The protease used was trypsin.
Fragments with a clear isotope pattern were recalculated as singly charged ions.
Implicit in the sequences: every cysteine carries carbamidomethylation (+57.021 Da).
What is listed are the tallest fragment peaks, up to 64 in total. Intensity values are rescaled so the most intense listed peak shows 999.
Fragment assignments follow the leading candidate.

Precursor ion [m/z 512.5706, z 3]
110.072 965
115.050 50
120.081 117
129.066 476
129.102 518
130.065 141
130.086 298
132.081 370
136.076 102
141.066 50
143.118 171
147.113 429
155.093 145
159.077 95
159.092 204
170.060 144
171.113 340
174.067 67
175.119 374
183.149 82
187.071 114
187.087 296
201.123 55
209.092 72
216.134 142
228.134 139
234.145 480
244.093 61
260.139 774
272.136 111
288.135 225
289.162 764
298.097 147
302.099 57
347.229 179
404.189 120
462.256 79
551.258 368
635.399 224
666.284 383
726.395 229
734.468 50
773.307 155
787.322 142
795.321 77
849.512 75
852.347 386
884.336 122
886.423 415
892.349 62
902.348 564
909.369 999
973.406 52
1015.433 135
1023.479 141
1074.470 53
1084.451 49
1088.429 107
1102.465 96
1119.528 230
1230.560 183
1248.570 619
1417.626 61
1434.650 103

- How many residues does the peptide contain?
  Peptide length = 13 residues.

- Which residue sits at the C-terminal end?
  Residue: lysine (K).

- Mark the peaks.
  147.113 -> y1, 234.145 -> y2, 347.229 -> y3, 462.256 -> y4, 1119.528 -> y10, 1248.570 -> y11, 1434.650 -> y12, 288.135 -> b2, 129.102 -> y1-H2O, 130.086 -> y1-NH3, 216.134 -> y2-H2O, 551.258 -> y10-H2O++, 1230.560 -> y11-H2O, 1417.626 -> y12-NH3, 260.139 -> a2, 302.099 -> internal GED, 159.092 -> imm W

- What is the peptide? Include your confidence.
  TWEAERGEDDLSK
Est. probability: 99%

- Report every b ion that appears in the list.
  b2.